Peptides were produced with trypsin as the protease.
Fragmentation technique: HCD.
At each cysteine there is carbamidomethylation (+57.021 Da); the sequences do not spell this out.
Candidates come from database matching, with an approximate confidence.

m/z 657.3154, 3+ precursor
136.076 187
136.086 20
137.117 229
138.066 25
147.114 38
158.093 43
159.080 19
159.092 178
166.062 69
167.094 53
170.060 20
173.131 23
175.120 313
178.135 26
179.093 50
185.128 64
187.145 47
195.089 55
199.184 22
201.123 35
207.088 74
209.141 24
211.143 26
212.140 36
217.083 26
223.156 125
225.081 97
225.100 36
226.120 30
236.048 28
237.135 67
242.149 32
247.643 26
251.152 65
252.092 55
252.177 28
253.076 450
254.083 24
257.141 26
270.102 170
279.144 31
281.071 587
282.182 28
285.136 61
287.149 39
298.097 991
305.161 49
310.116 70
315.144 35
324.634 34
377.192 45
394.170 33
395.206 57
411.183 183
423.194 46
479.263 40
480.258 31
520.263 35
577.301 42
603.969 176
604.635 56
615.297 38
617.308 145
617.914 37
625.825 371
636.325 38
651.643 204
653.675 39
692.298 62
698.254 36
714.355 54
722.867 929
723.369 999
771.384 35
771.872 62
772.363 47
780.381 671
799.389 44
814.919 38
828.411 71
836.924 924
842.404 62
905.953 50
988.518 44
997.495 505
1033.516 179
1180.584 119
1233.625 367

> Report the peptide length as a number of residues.
The peptide is 15 residues long.

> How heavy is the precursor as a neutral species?
The neutral mass is 1968.924 Da, from (m/z − 1.00728) × 3.

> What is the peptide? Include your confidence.
CHIDGHPRPTYQWFR (0.99)

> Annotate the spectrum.
m/z 136.076: imm(Y)
m/z 158.093: y1-NH3
m/z 159.092: imm(W)
m/z 167.094: int(GH-CO)
m/z 175.120: y1
m/z 195.089: int(GH)
m/z 223.156: int(HI-CO)
m/z 251.152: int(HI)
m/z 270.102: a2
m/z 287.149: int(QW-CO)
m/z 298.097: b2
m/z 305.161: y2-NH3
m/z 310.116: int(DGH)
m/z 315.144: int(QW)
m/z 411.183: b3
m/z 577.301: y8^2+
m/z 603.969: y14^3+
m/z 617.308: y9-NH3^2+
m/z 625.825: y9^2+
m/z 636.325: y4
m/z 651.643: precursor-NH3^3+
m/z 714.355: y11-NH3^2+
m/z 722.867: y11^2+
m/z 723.369: y11^2+ iso1
m/z 771.384: y12-H2O^2+
m/z 771.872: y12-NH3^2+
m/z 780.381: y12^2+
m/z 799.389: y5
m/z 828.411: y13-NH3^2+
m/z 836.924: y13^2+
m/z 997.495: y7
m/z 1233.625: y9-NH3